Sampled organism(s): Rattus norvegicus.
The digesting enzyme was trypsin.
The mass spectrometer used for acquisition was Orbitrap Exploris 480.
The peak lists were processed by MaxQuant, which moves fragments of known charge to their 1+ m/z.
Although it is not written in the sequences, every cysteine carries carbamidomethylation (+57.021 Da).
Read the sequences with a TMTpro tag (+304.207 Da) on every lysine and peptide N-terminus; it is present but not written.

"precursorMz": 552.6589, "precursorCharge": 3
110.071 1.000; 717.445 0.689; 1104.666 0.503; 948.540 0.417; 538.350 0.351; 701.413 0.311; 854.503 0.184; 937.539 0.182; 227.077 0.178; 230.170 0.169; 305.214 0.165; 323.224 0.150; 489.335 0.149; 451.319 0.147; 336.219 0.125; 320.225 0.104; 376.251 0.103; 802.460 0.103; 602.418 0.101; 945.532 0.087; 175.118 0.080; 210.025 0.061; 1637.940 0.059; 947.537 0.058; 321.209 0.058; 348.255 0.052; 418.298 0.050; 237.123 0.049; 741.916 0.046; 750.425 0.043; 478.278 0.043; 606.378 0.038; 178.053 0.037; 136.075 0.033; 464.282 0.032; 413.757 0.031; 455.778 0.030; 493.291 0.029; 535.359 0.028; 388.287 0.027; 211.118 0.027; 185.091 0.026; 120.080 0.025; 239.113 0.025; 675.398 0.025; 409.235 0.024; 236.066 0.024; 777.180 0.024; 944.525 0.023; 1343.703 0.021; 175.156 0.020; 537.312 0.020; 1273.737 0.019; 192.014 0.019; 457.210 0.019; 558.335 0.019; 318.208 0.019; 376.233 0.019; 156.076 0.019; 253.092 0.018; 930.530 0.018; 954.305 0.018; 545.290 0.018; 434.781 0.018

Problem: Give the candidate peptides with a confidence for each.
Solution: AILDHTYSK (prob. 99%)

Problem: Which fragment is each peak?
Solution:
451.319: y1
538.350: y2
701.413: y3
802.460: y4
376.251: b1
489.335: b2
602.418: b3
717.445: b4
854.503: b5
478.278: b6(2+)
937.539: b6-H2O
348.255: a1
211.118: internal-HT-CO
239.113: internal-HT
253.092: internal-DH
110.071: imm H
136.075: imm Y
305.214: whole tag

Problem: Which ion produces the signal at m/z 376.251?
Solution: That peak, m/z 376.251, is b1: the first residue (A), charge 1+.

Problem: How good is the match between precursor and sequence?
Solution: Against the calculated m/z of 552.6586, the error is +0.6 ppm.

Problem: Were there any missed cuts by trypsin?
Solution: None were missed.

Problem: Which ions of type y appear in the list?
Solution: y1, y2, y3 and y4.